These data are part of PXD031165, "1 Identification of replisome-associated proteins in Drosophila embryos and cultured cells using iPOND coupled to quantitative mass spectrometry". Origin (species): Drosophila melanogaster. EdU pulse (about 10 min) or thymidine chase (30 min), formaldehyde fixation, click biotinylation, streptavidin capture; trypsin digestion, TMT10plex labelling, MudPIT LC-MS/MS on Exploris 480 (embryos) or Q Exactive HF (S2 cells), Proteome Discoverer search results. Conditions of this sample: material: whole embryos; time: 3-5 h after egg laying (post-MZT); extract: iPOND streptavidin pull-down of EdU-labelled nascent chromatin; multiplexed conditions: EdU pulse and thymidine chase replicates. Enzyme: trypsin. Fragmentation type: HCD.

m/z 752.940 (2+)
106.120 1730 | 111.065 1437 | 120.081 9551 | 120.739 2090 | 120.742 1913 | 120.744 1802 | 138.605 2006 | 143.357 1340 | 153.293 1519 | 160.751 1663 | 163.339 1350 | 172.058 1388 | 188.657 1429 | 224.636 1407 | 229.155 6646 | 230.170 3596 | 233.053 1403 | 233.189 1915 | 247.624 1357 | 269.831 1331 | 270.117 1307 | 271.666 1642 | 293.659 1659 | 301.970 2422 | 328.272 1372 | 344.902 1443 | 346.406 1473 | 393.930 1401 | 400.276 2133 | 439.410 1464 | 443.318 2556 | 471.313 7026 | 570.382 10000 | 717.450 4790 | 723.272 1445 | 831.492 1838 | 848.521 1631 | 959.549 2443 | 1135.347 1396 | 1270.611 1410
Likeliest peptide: [TMT6plex]-LGAVFNQVAFPL (confident)
PTMs: a TMT 6/10/11-plex tag on the N-terminus | Explained intensity: 52% | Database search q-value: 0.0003 | Protein's organism: Drosophila melanogaster | Measured neutral mass: 1503.865 Da | Residues the ladder does not order: L1-G2, V8-F10, P11-L12
Annotation:
b_4 570.382
Imm-F 120.081
b_3 471.313
y_2 229.155
b_5 717.450
cleaved tag 230.170
a_3 443.318
b_7 959.549
b_2 400.276
b_6 831.492